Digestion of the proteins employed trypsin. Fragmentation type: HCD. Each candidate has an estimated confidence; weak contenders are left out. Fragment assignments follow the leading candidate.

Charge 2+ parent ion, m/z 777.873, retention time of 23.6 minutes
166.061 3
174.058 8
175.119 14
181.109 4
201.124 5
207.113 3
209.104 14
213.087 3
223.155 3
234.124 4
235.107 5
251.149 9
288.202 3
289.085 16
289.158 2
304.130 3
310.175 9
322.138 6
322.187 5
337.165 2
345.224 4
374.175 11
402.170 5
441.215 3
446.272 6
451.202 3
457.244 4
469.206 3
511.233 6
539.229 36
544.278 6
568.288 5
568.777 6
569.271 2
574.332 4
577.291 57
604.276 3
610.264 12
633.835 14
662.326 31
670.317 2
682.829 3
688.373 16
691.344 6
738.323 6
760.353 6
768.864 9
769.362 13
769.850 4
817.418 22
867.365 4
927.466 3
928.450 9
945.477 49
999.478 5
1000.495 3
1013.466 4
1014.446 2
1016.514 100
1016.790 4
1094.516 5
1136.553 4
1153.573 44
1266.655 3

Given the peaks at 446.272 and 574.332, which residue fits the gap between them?
The step is 128.060; glutamine (Q) has residue mass 128.059 and matches it.

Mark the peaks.
175.119 y1 +R | 288.202 y2 +I | 345.224 y3 +G | 446.272 y4 +T | 574.332 y5 +Q | 688.373 y6 +N | 817.418 y7 +E | 945.477 y8 +Q | 1016.514 y9 +A | 1153.573 y10 +H | 577.291 y10^2+ | 1266.655 y11 +I | 633.835 y11^2+ | 691.344 y12^2+ +D | 174.058 b1 +[Acetyl]-M | 289.085 b2 +D | 402.170 b3 +I | 539.229 b4 +H | 610.264 b5 +A | 738.323 b6 +Q | 867.365 b7 +E | 927.466 y8-18 | 928.450 y8-17 | 999.478 y9-17 | 1136.553 y10-17 | 568.288 y10-18^2+ | 568.777 y10-17^2+ | 682.829 y12-17^2+ | 374.175 a3 | 511.233 a4 | 768.864 precursor-18^2+ | 769.362 precursor-17^2+ | 181.109 HA-28 internal | 209.104 HA internal | 223.155 IH-28 internal | 251.149 IH internal | 322.187 IHA internal | 337.165 HAQ internal

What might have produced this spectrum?
[Acetyl]-MDIHAQENQTGIR
Match probability: 99%

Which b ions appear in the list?
b1, b2, b3, b4, b5, b6 and b7.